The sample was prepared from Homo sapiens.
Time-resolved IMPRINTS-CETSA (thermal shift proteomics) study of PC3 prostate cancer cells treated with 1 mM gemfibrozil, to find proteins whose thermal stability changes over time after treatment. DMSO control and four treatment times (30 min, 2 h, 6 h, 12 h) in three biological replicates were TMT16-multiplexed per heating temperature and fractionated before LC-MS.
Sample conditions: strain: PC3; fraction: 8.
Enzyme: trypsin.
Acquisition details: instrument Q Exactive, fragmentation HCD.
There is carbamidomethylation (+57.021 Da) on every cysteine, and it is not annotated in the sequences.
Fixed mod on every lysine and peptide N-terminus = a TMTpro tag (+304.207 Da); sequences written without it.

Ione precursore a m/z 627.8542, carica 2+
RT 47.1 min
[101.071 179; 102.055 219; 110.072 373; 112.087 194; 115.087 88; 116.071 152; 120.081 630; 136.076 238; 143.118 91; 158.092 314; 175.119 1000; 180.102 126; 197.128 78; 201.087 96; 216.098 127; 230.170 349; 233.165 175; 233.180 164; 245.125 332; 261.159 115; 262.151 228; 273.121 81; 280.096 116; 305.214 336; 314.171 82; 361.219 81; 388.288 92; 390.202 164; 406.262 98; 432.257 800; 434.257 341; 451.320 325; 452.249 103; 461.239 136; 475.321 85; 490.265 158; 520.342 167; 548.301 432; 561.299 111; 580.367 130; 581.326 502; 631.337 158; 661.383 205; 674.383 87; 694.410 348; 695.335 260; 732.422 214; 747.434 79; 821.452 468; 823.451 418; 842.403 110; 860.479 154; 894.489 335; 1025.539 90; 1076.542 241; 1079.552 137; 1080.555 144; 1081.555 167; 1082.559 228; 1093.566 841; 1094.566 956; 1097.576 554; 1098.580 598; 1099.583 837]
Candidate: EFIEAVSR [confident, 99%]
Molecular formula: C50[13C]7H92N12[15N]2O17
Monoisotopic mass: 1253.6940 Da
Matched intensity: 42%
Backbone bonds with an ion: 7 of 7
Protein: Protein DOP1B (DOP1B, Q9Y3R5)
Residues: 1257-1264
Interpreted peaks: 102.06 = imm. E | 112.09 = imm. R-NH3 | 120.08 = imm. F | 158.09 = y1-NH3 | 175.12 = y1 | 245.13 = y2-NH3 | 262.15 = y2 | 305.21 = cleaved tag | 314.17 = internal-IEA | 361.22 = y3 | 390.20 = internal-FIE | 406.26 = a1 | 432.26 = y4 | 434.26 = b1 | 461.24 = internal-FIEA | 561.30 = y5 | 581.33 = b2 | 674.38 = y6 | 694.41 = b3 | 821.45 = y7 | 823.45 = b4 | 894.49 = b5